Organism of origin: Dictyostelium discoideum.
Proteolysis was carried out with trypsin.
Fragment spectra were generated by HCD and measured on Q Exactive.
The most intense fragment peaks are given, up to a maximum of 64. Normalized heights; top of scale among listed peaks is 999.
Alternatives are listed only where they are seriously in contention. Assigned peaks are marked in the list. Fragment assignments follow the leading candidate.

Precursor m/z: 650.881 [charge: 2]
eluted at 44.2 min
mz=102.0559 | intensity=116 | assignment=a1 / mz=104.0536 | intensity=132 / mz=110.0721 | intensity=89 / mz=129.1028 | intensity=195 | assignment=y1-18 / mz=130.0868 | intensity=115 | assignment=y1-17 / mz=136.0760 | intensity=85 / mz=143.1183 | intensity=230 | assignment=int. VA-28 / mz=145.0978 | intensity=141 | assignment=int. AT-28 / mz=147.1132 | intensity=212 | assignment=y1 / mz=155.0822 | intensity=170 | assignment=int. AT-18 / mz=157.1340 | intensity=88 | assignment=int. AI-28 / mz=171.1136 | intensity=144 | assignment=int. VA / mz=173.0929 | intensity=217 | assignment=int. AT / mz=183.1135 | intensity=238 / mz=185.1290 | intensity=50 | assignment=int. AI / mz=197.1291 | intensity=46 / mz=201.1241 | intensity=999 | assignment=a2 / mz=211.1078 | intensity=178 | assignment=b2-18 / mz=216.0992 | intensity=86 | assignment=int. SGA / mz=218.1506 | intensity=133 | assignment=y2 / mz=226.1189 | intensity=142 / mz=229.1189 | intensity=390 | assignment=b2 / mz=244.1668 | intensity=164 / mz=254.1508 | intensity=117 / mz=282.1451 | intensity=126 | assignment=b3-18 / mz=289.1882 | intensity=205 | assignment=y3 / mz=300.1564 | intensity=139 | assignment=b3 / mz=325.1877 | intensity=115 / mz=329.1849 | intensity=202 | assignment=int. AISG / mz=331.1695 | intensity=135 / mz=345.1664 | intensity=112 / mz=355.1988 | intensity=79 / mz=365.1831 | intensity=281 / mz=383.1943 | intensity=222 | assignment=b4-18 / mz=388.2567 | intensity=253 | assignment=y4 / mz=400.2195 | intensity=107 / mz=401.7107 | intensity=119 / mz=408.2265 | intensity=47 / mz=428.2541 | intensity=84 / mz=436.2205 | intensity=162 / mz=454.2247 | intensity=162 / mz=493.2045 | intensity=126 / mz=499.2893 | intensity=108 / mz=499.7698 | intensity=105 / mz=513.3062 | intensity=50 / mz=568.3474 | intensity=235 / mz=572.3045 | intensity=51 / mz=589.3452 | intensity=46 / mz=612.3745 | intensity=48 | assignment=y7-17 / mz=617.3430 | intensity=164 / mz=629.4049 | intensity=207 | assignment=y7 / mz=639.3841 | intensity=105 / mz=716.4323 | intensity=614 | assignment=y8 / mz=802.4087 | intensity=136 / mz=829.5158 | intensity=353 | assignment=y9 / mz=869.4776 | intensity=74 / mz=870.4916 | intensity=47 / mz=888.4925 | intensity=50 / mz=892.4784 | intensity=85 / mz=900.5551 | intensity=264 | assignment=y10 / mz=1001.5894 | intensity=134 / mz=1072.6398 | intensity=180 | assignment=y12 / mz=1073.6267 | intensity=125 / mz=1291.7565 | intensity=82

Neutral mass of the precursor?
By the relation M = (m/z − 1.00728) × 2, M is 1299.747 Da.

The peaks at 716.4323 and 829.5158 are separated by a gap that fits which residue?
That is a gap of 113.0835, so it matches leucine or isoleucine (L/I) (residue mass 113.0841).

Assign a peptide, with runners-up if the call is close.
EVATAISGAIVAAK, near certain, 99%

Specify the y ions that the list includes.
y1, y2, y3, y4, y7, y8, y9, y10 and y12.

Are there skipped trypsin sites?
None present.

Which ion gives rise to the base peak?
That peak, m/z 201.1241, is a2: the first 2 residues (EV), charge 1+, minus CO.

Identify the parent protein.
Small ribosomal subunit protein uS5 (rps2, P27685), residues 133 to 146.